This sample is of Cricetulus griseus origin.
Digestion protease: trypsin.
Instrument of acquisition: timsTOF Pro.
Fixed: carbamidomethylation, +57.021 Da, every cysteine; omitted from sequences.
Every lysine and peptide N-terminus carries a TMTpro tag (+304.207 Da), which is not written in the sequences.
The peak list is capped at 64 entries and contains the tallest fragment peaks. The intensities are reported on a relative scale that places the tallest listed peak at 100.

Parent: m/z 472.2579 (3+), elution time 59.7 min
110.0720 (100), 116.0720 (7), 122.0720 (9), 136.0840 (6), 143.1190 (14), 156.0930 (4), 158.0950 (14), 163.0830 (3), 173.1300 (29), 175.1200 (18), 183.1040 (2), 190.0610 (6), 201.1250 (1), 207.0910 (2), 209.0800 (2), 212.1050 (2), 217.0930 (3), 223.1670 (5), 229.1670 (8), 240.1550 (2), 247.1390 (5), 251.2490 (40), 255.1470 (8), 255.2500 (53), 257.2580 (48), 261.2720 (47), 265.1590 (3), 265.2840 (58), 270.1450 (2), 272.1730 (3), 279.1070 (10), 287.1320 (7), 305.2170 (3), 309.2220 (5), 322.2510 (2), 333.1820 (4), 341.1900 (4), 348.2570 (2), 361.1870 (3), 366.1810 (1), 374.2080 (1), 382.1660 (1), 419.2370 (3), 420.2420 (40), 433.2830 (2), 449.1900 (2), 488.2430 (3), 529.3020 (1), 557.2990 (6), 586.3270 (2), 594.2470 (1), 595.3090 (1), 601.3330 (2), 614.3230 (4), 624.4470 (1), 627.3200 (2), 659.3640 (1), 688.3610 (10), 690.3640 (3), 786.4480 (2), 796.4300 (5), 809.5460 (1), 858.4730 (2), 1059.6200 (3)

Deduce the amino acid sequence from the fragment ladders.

The uncharged mass of the precursor at m/z 472.2579 (3+) is 1413.752 Da.

From the C-terminus, the y series, with water plus one proton (19.018) as its origin:
y1 175.1200: +156.1022 = R
y2 272.1730: +97.0530 = P
y4 488.2430: +216.0700 = tentatively D + T, or E + S, order unknown
y5 601.3330: +113.0900 = L/I
y6 688.3610: +87.0280 = S
y8 858.4730: +170.1120 = tentatively A + V, or G + L/I, order unknown
From the last y ion to the whole peptide (MH+): 556.29 = tentatively D + H, after taking off the terminal +304.21, order unknown

For the b series, read from the N-terminus and start from a proton (1.007):
b1 420.2420: +419.2347 = D with the terminal +304.21
b2 557.2990: +137.0570 = H
b3 614.3230: +57.0240 = G

Across the two ladders, b 614.3230 to the complement of y 688.3610: 113.08 = L/I

That gives DHGLSL<gap 216.0700>PR; these steps do not settle the rest. I and L are not distinguished.

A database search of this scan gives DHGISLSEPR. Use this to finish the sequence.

SE accounts for the 216.0700 gap (calc. 216.075).
Calculated mass 1413.754 Da; observed 1413.752 Da.

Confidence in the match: 99%
Ion assignments: Imm-H at 110.07, b1 at 420.24, y1 at 175.12, y1-NH3 at 158.10, y6 at 688.36, y2-NH3 at 255.15, b2 at 557.30, b5-H2O at 796.43, b3 at 614.32, intact tag at 305.22, y2 at 272.17, y4 at 488.24, a3 at 586.33, b2-H2O²⁺ at 270.15, y5 at 601.33, y8 at 858.47, a2 at 529.30